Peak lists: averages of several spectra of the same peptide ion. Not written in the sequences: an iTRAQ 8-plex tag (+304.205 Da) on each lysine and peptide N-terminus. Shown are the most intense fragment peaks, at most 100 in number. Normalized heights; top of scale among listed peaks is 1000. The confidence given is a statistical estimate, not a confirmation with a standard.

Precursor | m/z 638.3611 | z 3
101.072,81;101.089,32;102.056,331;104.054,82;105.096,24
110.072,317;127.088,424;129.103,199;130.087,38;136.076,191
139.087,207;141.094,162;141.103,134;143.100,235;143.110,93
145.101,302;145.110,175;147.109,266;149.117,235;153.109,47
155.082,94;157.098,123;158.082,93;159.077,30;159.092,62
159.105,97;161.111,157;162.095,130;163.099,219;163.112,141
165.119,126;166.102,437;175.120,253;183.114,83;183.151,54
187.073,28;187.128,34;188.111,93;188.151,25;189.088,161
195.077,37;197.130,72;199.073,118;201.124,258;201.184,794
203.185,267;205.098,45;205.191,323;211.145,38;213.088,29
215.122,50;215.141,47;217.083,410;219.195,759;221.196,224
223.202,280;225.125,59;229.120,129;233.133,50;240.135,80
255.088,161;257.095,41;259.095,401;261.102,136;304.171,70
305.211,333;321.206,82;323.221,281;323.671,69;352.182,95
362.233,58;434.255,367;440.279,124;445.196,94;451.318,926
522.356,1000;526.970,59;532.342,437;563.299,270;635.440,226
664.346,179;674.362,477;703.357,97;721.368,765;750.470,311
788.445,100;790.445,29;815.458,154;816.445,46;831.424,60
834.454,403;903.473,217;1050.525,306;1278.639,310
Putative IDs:
#1 EETGISELDIAK, 99%
Modified residues: only the fixed ones; Theoretical neutral mass: 1912.0614 Da; Intensity explained: 33%; Bond coverage: 10 of 11; Protein: Glycine dehydrogenase (decarboxylating) (gcvP, P33195); Protein positions: 824-835; Protein's organism: Escherichia coli; Residues the ladder does not order: S6-E7
Fragment matches: 102.056 immonium E, 305.211 cleaved tag, 434.255 b(1), 445.196 internal SELD, 451.318 y(1), 522.356 y(2), 563.299 b(2), 635.440 y(3), 664.346 b(3), 703.357 b(4)-H2O, 721.368 b(4), 750.470 y(4), 816.445 b(5)-H2O, 834.454 b(5), 903.473 b(6)-H2O, 1050.525 b(7), 1278.639 b(9)

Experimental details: Source organism: Escherichia coli. Ion dissociation was performed by HCD.